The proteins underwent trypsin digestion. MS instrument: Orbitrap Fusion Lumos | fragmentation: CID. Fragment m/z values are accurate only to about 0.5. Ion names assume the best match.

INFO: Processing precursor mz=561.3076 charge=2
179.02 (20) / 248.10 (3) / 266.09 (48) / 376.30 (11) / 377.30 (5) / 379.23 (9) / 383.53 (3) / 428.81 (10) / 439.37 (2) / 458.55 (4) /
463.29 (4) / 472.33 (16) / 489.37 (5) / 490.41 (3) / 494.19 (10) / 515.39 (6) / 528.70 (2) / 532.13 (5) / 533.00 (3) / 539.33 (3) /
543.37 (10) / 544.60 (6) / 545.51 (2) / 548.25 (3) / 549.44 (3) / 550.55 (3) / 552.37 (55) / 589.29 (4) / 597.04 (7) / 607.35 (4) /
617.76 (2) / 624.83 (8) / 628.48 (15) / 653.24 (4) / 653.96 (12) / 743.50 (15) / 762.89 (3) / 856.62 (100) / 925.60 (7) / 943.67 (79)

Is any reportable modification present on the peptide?
Yes (a TMT 6/10/11-plex tag on the N-terminus and carbamidomethylation on C8).

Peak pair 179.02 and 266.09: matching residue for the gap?
Gap of 87.07 observed, consistent with residue mass 87.03 for serine (S).

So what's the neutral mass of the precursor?
The expression (m/z − 1.00728) × 2 evaluates to 1120.601 Da.

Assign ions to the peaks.
179.02 -> y_1 +C(+57.02) | 266.09 -> y_2 +S | 379.23 -> y_3 +I | 494.19 -> y_4 +D | 607.35 -> y_5 +L | 515.39 -> b_3 +(+229.16)-TAL | 628.48 -> b_4 +L | 743.50 -> b_5 +D | 856.62 -> b_6 +I | 943.67 -> b_7 +S | 248.10 -> y_2-H2O | 589.29 -> y_5-H2O | 925.60 -> b_7-H2O | 552.37 -> precursor-H2O^2

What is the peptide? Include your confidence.
(+229.16)-TALLDISC(+57.02) (99%)

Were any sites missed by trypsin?
None.

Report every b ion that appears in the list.
b3, b4, b5, b6 and b7.